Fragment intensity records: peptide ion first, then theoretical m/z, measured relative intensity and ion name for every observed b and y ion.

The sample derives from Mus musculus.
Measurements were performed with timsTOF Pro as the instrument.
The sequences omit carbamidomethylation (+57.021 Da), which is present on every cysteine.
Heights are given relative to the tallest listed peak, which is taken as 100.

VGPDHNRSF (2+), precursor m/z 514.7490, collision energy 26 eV
369.18 13 b4
409.22 34 y3
506.24 37 b5
523.26 42 y4
660.32 57 y5
775.35 62 y6
776.38 22 b7
863.41 19 b8
872.40 39 y7
929.42 100 y8

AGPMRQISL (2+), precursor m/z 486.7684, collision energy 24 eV
513.26 37 b5
616.38 22 y5
641.32 83 b6
747.42 41 y6
754.40 100 b7
841.43 58 b8
844.47 28 y7
901.49 32 y8

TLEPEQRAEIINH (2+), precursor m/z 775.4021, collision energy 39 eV
383.20 100 y3
496.29 45 y4
570.28 66 b5
625.33 73 y5
696.37 60 y6
925.47 51 b8
980.53 40 y8
1054.52 44 b9

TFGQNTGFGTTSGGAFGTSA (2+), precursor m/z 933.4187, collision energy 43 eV
306.14 76 b3
335.16 100 y4
434.20 39 b4
482.22 43 y5
548.25 56 b5
553.26 20 y6
610.28 46 y7
649.29 37 b6
667.30 98 y8
706.32 20 b7
754.34 57 y9
853.38 43 b8
855.38 67 y10
910.41 52 b9
956.43 40 y11
1011.45 19 b10
1013.45 45 y12

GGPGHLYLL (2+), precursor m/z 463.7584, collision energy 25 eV
406.18 25 b5
519.27 25 b6
658.39 25 y5
682.33 100 b7
715.41 24 y6
795.41 45 b8
812.47 16 y7

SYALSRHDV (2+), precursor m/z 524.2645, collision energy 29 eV
322.14 30 b3
370.17 29 y3
435.22 6 b4
522.26 9 b5
526.27 23 y4
613.31 78 y5
678.36 12 b6
726.39 85 y6
797.43 100 y7
815.42 27 b7
930.44 15 b8
960.49 21 y8

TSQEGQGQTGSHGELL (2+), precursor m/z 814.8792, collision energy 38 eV
317.15 70 b3
431.25 64 y4
446.19 67 b4
503.21 55 b5
568.31 100 y5
631.27 90 b6
655.34 76 y6
688.29 11 b7
712.36 69 y7
813.41 56 y8
816.35 58 b8
917.40 32 b9
941.47 58 y9
998.49 80 y10

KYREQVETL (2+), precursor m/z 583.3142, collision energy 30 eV
362.19 59 y3
577.31 8 b4
705.37 41 b5
718.36 36 y6
804.44 91 b6
874.46 19 y7
933.48 100 b7
1034.53 41 b8
1037.53 29 y8

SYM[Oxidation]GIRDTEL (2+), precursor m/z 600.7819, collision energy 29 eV
362.19 11 y3
398.14 14 b3
455.16 25 b4
477.22 13 y4
568.24 13 b5
633.32 45 y5
724.34 3 b6
746.40 20 y6
803.43 100 y7
839.37 22 b7
940.42 40 b8
950.46 73 y8
1069.46 23 b9

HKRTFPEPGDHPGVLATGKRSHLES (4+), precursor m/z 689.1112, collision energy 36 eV
485.24 69 y4
583.29 72 b10²⁺
599.83 55 y11²⁺
651.82 100 b11²⁺
726.40 55 y14²⁺
728.37 30 y6
778.39 72 b14²⁺
794.93 72 y15²⁺
896.47 56 b7
913.48 29 y8
1014.53 53 y9

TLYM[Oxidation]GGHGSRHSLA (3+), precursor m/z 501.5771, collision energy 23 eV
388.67 55 b7²⁺
489.75 46 y10²⁺
563.26 49 y11²⁺
644.80 100 y12²⁺
670.36 36 y6
701.34 36 y13²⁺
727.38 47 y7
864.44 27 y8
921.46 15 y9
978.49 28 y10